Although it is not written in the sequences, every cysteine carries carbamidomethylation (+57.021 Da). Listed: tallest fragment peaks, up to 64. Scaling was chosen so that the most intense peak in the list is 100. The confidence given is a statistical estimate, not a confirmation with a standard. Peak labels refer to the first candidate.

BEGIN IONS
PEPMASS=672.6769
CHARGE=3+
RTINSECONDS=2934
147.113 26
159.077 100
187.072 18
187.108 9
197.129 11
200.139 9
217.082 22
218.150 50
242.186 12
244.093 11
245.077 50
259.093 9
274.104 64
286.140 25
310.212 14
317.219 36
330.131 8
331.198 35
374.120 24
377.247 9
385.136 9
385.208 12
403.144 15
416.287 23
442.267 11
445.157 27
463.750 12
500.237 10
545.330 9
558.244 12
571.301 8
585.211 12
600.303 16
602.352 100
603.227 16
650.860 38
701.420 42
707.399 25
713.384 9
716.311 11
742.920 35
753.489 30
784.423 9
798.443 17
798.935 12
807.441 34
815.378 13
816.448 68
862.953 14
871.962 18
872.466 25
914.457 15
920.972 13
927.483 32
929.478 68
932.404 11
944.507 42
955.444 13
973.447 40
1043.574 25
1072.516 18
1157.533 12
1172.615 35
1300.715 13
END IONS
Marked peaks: y1 +K = 147.113; y2 +A = 218.150; y3 +V = 317.219; y4 +V = 416.287; y5 +E = 545.330; y6 +G = 602.352; y7 +V = 701.420; y8 +D = 816.448; y9 +Q = 944.507; y10 +V = 1043.574; y11 +E = 1172.615; y12 +K = 1300.715; y12^2 = 650.860; y13^2 +L = 707.399; y14^2 +A = 742.920; y15^2 +E = 807.441; y16^2 +E = 871.962; y17^2 +D = 929.478; b2 +SA = 159.077; b3 +D = 274.104; b4 +E = 403.144; b6 +EA = 603.227; b7 +L = 716.311; b9 +KE = 973.447; b10 +V = 1072.516; y2-18 = 200.139; y8-18 = 798.443; y9-17 = 927.483; y9-18^2 = 463.750; y15-17^2 = 798.935; y16-18^2 = 862.953; y17-17^2 = 920.972; b4-18 = 385.136; b6-18 = 585.211; b9-18 = 955.444; int AD = 187.072; int DE-28 = 217.082; int LK = 242.186; int QD = 244.093; int DE = 245.077; int EE = 259.093; int VGE = 286.140; int EEA = 330.131; int DEE = 374.120; int VGEV = 385.208; int EALK = 442.267; int ADEE = 445.157; y16^2 iso1 = 872.466
Putative peptide: SADEEALKEVQDVGEVVAK
Certainty: confident, 99%
Modified residues: none
Molecular formula: C85H142N22O34
Calculated monoisotopic mass: 2015.0059 Da
Precursor mass error: +1.5 ppm
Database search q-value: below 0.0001
Protein's organism: Photorhabdus laumondii

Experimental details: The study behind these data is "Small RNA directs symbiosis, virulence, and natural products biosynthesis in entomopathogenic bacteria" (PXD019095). Sample origin: Photorhabdus laumondii. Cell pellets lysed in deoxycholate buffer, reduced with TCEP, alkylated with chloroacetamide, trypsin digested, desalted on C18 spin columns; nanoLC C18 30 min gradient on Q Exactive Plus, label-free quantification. Proteolysis: trypsin.